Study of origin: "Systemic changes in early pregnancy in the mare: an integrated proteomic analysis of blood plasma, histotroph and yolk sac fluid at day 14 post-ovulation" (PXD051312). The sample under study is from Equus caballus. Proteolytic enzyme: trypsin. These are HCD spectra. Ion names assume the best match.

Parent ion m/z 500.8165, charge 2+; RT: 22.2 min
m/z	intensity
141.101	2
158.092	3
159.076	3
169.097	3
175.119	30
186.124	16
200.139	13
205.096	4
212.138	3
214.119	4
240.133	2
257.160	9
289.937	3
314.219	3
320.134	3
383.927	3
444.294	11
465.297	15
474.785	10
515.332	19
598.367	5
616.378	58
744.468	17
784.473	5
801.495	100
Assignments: y1 +R 175.119, y4 +GLV 444.294, y5 +A 515.332, y6 +T 616.378, y7 +K 744.468, y8 +G 801.495, y9(2+) +K 465.297, b2 +AK 200.139, b3 +G 257.160, y1-17 158.092, y6-18 598.367, y8-17 784.473, b3-17 240.133, internal KG 186.124, internal KGK 314.219
Call: AKGKTAGLVR
Chance of being right: 99%
PTMs: none
Molecular formula: C43H81N15O12
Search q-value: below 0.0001
From protein: Inter-alpha-trypsin inhibitor heavy chain 2 (ITIH2, F7DAF6)
Organism: Equus caballus
Measured neutral mass: 999.618 Da
Residues the ladder does not order: G7-V9